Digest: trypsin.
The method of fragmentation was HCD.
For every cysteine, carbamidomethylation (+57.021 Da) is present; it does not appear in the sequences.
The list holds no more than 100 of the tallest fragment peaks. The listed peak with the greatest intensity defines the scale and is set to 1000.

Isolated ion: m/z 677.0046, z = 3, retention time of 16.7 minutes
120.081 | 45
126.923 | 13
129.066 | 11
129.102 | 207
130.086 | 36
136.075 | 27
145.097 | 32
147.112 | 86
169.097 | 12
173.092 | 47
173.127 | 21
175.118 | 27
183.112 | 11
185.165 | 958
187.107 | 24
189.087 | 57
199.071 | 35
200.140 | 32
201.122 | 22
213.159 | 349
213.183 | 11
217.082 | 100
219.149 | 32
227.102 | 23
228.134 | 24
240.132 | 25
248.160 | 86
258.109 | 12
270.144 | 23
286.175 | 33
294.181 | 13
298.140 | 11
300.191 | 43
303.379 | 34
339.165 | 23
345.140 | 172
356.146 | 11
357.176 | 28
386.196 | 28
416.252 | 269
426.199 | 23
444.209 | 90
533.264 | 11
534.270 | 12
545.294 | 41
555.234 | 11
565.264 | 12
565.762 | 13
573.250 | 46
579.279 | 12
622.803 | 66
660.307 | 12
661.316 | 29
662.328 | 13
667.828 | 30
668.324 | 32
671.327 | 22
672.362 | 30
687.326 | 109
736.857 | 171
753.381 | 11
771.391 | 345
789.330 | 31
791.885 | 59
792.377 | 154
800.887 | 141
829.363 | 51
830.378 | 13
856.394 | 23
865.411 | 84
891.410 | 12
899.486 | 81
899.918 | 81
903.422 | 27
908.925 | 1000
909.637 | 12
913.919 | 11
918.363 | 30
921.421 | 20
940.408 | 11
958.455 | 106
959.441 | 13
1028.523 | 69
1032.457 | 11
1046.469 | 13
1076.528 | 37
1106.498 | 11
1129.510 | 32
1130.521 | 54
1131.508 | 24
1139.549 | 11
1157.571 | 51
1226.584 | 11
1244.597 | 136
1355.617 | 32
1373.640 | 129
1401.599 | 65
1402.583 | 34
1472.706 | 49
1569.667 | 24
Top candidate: LVSEQVESEEKPEEPATK
Confidence: near certain, 99%
Formula: C86H141N21O35; Precursor error: +1.0 ppm; Termini: one end was not made by the enzyme
Ions assigned:
y1	147.112
y2	248.160
y4	416.252
y5	545.294
y7	771.391
y7^2	386.196
y8	899.486
y9	1028.523
y10	1157.571
y10^2	579.279
y11	1244.597
y11^2	622.803
y12	1373.640
y12^2	687.326
y13	1472.706
y13^2	736.857
y14^2	800.887
y15^2	865.411
y16^2	908.925
y17^2	958.455
b2	213.159
b3	300.191
b10	1130.521
y1-18	129.102
y1-17	130.086
y7-18	753.381
y10-18	1139.549
y11-18	1226.584
y12-18	1355.617
y14-18^2	791.885
y14-17^2	792.377
y15-18^2	856.394
y16-18^2	899.918
a2	185.165
precursor-17^3	671.327
AT-28 internal	145.097
PA internal	169.097
AT internal	173.092
VS internal	187.107
SE-28 internal	189.087
SE-18 internal	199.071
QV-28 internal	200.140
SE internal	217.082
PE internal	227.102
QV internal	228.134
EQ internal	258.109
PAT internal	270.144
EPA internal	298.140
EQV-18 internal	339.165
SEQ internal	345.140
PEE internal	356.146
EQV internal	357.176
VSEQ internal	444.209